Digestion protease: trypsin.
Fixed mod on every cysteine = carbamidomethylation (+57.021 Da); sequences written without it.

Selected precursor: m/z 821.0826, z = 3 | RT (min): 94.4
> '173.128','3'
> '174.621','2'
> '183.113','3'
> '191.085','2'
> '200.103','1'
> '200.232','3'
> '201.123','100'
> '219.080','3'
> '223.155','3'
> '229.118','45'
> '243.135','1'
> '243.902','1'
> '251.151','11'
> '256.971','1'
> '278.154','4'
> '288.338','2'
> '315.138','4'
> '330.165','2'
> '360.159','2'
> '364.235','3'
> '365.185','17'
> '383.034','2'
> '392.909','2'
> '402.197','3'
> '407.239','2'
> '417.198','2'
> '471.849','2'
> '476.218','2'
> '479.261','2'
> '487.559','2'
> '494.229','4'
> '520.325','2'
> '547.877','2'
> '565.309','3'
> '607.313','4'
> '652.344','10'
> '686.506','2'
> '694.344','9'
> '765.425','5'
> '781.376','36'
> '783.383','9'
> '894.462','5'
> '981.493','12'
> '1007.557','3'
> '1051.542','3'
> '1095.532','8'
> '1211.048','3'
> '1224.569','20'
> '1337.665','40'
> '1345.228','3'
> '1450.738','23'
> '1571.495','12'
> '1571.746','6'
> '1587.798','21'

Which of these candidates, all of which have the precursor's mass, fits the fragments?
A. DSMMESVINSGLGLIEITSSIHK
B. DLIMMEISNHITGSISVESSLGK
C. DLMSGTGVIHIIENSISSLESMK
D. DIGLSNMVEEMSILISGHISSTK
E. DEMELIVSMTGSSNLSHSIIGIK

DLMSGTGVIHIIENSISSLESMK, option C. Looking at matched b and y ions, we get 0 for A, 1 for B, 16 for C, 1 for D and 0 for E.

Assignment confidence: confident
Fragment matches:
  191.085 int MS-CO
  201.123 a2
  219.080 int MS
  223.155 int IH-CO
  229.118 b2
  243.135 int IE
  251.151 int IH
  278.154 y2
  330.165 int SLE
  360.159 b3
  364.235 int IHI
  365.185 y3
  402.197 int NSIS
  407.239 int GVIH
  417.198 int SSLE
  476.218 y4-H2O
  494.229 y4
  607.313 y5
  694.344 y6
  781.376 y7
  894.462 y8
  981.493 y9
  1051.542 y20++
  1095.532 y10
  1224.569 y11
  1337.665 y12
  1450.738 y13
  1587.798 y14